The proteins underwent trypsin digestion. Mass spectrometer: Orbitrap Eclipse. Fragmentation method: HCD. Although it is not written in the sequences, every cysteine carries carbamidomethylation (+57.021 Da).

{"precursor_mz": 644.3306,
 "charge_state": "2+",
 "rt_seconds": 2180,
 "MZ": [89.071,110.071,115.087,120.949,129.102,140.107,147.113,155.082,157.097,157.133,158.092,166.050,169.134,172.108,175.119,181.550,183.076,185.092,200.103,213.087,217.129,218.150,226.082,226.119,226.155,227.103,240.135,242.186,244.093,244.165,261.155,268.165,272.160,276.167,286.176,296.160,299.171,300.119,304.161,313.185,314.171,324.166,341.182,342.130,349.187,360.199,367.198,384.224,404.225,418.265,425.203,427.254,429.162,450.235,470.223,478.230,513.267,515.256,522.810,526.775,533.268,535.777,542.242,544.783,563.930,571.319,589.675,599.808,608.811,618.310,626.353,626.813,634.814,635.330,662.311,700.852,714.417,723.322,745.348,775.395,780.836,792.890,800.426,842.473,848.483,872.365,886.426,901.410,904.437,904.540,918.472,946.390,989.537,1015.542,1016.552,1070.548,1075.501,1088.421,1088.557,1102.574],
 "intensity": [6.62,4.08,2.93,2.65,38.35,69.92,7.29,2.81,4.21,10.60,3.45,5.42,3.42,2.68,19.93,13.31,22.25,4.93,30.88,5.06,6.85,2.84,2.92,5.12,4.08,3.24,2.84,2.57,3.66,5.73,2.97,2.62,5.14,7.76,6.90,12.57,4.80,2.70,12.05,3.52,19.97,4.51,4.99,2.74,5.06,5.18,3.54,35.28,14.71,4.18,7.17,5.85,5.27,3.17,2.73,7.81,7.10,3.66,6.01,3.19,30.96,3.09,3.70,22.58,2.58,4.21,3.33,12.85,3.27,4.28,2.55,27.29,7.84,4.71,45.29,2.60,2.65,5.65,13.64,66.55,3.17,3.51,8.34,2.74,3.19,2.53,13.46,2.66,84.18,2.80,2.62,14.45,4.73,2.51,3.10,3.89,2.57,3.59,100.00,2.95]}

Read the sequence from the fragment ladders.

For precursor m/z 644.3306 and charge 2+: neutral mass 1286.647 Da.

Reading from the C-terminal end, the y series starts at water plus a proton (19.018):
y1 175.119: +156.101 = R
y2 276.167: +101.048 = T
y3 404.225: +128.058 = Q
y4 533.268: +129.043 = E
y5 662.311: +129.043 = E
y6 775.395: +113.084 = L/I
y7 904.437: +129.042 = E
y(n) 1088.557: +184.120 = perhaps A + L/I (order unknown)
Delta mass, final y ion to intact peptide (MH+): 199.10 = perhaps A + Q (order unknown)

b ladder from the N-terminus, baseline proton = 1.007:
b2 200.103: +199.096 = perhaps A + Q (order unknown)
b(n) 384.224: +184.121 = perhaps A + L/I (order unknown)
b(n) 513.267: +129.043 = E
b(n) 626.353: +113.086 = L/I

Partial sequence: [199.096 Da][184.121 Da]ELEEQTR. Mass does not tell L from I, so L stands for either.

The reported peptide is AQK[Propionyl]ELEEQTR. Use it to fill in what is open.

The gap of 199.096 is AQ, calculated 199.096.
The gap of 184.121 is K[Propionyl], calculated 184.121.
Peptide mass: 1286.647 Da (calculated).

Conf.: high
Annotated peaks: 175.119 [y1], 276.167 [y2], 404.225 [y3], 533.268 [y4], 662.311 [y5], 775.395 [y6], 904.437 [y7], 1088.557 [y8], 544.783 [y8^2+], 608.811 [y9^2+], 200.103 [b2], 384.224 [b3], 513.267 [b4], 626.353 [b5], 158.092 [y1-NH3], 515.256 [y4-H2O], 886.426 [y7-H2O], 1070.548 [y8-H2O], 535.777 [y8-H2O^2+], 599.808 [y9-H2O^2+], 183.076 [b2-NH3], 367.198 [b3-NH3], 172.108 [a2], 635.330 [parent-H2O^2+], 286.176 [internal K[Propionyl]E-CO], 296.160 [internal K[Propionyl]E-H2O], 313.185 [internal QK[Propionyl]], 314.171 [internal K[Propionyl]E], 427.254 [internal K[Propionyl]EL]